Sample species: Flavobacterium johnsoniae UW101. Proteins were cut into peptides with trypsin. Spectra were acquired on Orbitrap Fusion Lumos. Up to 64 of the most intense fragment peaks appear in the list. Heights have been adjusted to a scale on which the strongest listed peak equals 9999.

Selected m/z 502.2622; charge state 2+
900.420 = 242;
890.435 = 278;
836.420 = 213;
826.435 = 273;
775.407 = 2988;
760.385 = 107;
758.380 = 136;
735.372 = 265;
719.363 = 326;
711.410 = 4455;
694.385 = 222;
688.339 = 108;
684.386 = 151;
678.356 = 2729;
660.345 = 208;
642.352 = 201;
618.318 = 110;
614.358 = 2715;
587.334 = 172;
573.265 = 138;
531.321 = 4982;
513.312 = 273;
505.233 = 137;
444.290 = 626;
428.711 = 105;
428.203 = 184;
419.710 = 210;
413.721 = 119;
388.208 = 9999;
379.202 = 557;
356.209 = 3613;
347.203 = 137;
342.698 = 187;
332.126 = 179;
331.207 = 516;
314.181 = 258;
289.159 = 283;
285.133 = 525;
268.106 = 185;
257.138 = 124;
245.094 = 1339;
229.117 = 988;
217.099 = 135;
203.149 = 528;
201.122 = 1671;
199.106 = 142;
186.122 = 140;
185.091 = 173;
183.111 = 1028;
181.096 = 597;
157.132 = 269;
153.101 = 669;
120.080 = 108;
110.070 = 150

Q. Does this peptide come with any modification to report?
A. Yes, the peptide bears oxidation on M4 and dimethylation on R8.

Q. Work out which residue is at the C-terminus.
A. Arginine (R).

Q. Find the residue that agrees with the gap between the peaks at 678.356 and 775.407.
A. The gap comes to 97.051. The residue that fits is proline (P), residue mass 97.053.

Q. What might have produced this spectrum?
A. LDPM(ox)SLQR(me2), probability 90%

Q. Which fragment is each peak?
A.
y1-NH3 186.122
a2 201.122
y1 203.149
internal PM(ox)-CO 217.099
b2 229.117
internal PM(ox) 245.094
y2-NH3 314.181
y2 331.207
internal PM(ox)S 332.126
y6-CH4SO(2+) 356.209
y6-H2O(2+) 379.202
y6(2+) 388.208
y3 444.290
y4-H2O 513.312
y4 531.321
internal PM(ox)SLQ 573.265
y5-CH4SO 614.358
y5-H2O 660.345
y5 678.356
y6-CH4SO 711.410
y6-NH3 758.380
y6 775.407
y7-CH4SO 826.435
y7 890.435